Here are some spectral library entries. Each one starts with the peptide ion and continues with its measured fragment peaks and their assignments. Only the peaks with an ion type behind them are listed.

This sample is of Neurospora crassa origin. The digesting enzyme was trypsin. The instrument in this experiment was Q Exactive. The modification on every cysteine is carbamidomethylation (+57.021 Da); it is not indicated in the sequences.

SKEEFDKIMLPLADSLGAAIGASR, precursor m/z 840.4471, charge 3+
• 104.053 → 6.72 [imm M]
• 120.081 → 23.03 [imm F]
• 157.134 → 9.55 [int. LA-CO]
• 171.113 → 6.11 [int. LG]
• 173.129 → 6.21 [int. SL-CO]
• 175.120 → 14.17 [y1+]
• 183.150 → 37.16 [int. LP-CO]
• 185.129 → 10.76 [int. LA]
• 201.124 → 6.64 [int. SL]
• 211.145 → 24.38 [int. LP]
• 216.135 → 12.45 [b2+]
• 245.131 → 7.10 [int. IM]
• 282.182 → 10.71 [int. PLA]
• 345.179 → 5.94 [b3+]
• 390.211 → 21.75 [y4+]
• 397.209 → 23.17 [int. PLAD]
• 474.221 → 5.88 [b4+]
• 484.243 → 5.41 [int. PLADS]
• 503.295 → 15.77 [y5+]
• 574.335 → 20.95 [y6+]
• 645.370 → 19.63 [y7+]
• 702.391 → 100.00 [y8+]
• 736.312 → 6.06 [b6+]
• 815.477 → 22.60 [y9+]
• 864.413 → 7.37 [b7+]
• 902.510 → 32.76 [y10+]
• 1017.536 → 26.98 [y11+]
• 1088.569 → 31.76 [y12+]
• 1108.542 → 7.33 [b9+]
• 1201.667 → 8.50 [y13+]
• 1221.623 → 14.10 [b10+]
• 1298.716 → 16.13 [y14+]
Confidence in the match: near certain

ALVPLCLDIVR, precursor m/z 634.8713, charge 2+
• 133.043 → 8.47 [imm C(cam)]
• 157.134 → 74.76 [a2+]
• 158.093 → 9.80 [y1-NH3+]
• 175.119 → 49.34 [y1+]
• 183.150 → 55.32 [int. PL-CO]
• 185.129 → 92.77 [b2+]
• 197.129 → 8.57 [int. VP]
• 211.144 → 20.57 [int. PL]
• 371.176 → 13.44 [int. PLC]
• 387.272 → 26.95 [y3+]
• 493.280 → 16.35 [y8++]
• 502.298 → 10.13 [y4+]
• 599.284 → 11.93 [int. PLCLD]
• 615.385 → 16.74 [y5+]
• 775.414 → 67.38 [y6+]
• 888.499 → 36.43 [y7+]
• 985.551 → 100.00 [y8+]
Confidence in the match: near certain

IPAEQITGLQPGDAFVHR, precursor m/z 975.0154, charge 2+
• 120.081 → 10.51 [imm F]
• 141.102 → 12.67 [int. PA-CO]
• 169.097 → 30.20 [int. PA]
• 175.119 → 39.16 [y1+]
• 183.150 → 14.47 [a2+]
• 211.144 → 20.40 [b2+]
• 226.118 → 11.40 [int. QP]
• 258.108 → 11.95 [int. EQ]
• 282.181 → 11.80 [b3+]
• 298.140 → 46.95 [int. PAE]
• 312.178 → 15.61 [y2+]
• 411.222 → 16.70 [b4+]
• 426.199 → 73.00 [int. PAEQ]
• 511.290 → 16.39 [a5+]
• 539.282 → 53.52 [b5+]
• 629.353 → 69.73 [y5+]
• 810.429 → 9.90 [b8+]
• 898.454 → 100.00 [y8+]
• 1009.491 → 17.97 [y9-NH3+]
• 1026.514 → 23.08 [y9+]
• 1139.604 → 11.19 [y10+]
• 1196.616 → 43.12 [y11+]
• 1297.668 → 49.66 [y12+]
• 1410.746 → 16.02 [y13+]
Confidence in the match: near certain

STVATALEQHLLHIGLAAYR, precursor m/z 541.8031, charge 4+
• 101.072 → 10.72 [imm Q]
• 110.072 → 68.07 [imm H]
• 136.076 → 13.59 [imm Y]
• 143.082 → 41.06 [int. AA]
• 143.118 → 26.34 [int. VA-CO]
• 145.097 → 33.42 [int. AT-CO]
• 155.082 → 20.37 [int. AT-H2O]
• 161.092 → 41.41 [a2+]
• 171.077 → 27.76 [b2-H2O+]
• 171.113 → 21.07 [int. VA]
• 173.092 → 26.20 [int. AT]
• 175.119 → 28.81 [y1+]
• 189.087 → 36.69 [b2+]
• 223.156 → 14.38 [int. HL-CO]
• 235.108 → 26.12 [int. AY]
• 242.150 → 13.24 [int. GLA]
• 251.150 → 17.88 [int. HL]
• 270.145 → 29.96 [b3-H2O+]
• 409.220 → 11.20 [y3+]
• 480.259 → 24.77 [y4+]
• 508.249 → 12.37 [int. LEQH]
• 593.341 → 19.27 [y5+]
• 632.370 → 14.78 [y11++]
• 650.363 → 100.00 [y6+]
• 687.890 → 12.46 [y12-NH3++]
• 763.446 → 45.70 [y7+]
• 817.464 → 10.91 [y14++]
• 900.506 → 49.95 [y8+]
• 1013.590 → 42.29 [y9+]
• 1126.676 → 22.77 [y10+]
Confidence in the match: near certain